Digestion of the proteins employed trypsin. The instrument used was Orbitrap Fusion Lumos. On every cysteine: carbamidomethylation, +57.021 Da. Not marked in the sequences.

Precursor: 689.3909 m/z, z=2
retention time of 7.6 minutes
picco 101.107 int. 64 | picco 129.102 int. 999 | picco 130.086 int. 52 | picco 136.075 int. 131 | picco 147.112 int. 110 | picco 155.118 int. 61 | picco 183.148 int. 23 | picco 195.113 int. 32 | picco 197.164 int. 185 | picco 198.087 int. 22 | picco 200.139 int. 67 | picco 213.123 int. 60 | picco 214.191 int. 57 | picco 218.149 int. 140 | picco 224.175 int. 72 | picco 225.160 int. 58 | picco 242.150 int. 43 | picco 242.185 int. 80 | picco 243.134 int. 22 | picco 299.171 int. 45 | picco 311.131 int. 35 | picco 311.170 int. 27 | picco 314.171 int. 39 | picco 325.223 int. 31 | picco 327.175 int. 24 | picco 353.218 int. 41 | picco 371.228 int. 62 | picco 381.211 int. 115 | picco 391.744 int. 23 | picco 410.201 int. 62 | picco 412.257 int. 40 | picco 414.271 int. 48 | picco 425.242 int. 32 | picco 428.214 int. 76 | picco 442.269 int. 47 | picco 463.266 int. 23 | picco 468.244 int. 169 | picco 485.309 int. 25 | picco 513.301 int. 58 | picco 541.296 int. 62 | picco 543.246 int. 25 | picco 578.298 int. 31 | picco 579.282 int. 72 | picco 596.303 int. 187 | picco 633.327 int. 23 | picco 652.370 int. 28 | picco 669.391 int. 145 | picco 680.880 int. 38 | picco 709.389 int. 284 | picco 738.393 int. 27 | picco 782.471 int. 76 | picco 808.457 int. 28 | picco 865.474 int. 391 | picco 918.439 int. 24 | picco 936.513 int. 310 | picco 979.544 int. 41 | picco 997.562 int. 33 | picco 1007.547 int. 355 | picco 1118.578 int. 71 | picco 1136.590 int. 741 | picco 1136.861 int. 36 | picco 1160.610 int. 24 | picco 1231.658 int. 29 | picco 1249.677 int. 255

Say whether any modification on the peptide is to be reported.
None to report.

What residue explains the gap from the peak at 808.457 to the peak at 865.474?
Delta = 57.017; match: glycine (G) (residue mass 57.021).

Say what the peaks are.
129.102 = y1-H2O+ | 1136.590 = y11+ | 865.474 = y8+ | 1007.547 = y10+ | 936.513 = y9+ | 709.389 = y6+ | 1249.677 = y12+ | 596.303 = y5+ | 468.244 = y4+ | 669.391 = b7+ | 218.149 = y2+ | 136.075 = imm(Y) | 381.211 = y3+ | 147.112 = y1+ | 242.185 = b2+ | 782.471 = b8+ | 224.175 = b2-H2O+ | 579.282 = y5-NH3+ | 1118.578 = y11-H2O+ | 200.139 = y2-H2O+ | 101.107 = a1+ | 371.228 = b3+ | 513.301 = b5+ | 225.160 = b2-NH3+ | 214.191 = a2+ | 130.086 = y1-NH3+ | 414.271 = a4+ | 442.269 = b4+ | 299.171 = internal AAGV | 242.150 = internal IQ | 979.544 = b10-H2O+ | 353.218 = b3-H2O+ | 314.171 = internal IEA | 680.880 = prec-NH3++ | 997.562 = b10+ | 425.242 = b4-NH3+ | 578.298 = y5-H2O+ | 1231.658 = b12+ | 652.370 = b7-NH3+ | 808.457 = y7+ | 485.309 = a5+ | 391.744 = b8++ | 243.134 = internal IE

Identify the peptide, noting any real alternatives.
1. KIEAAGVIQSYAK, 0.99

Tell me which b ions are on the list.
b2, b3, b4, b5, b7, b8, b10 and b12.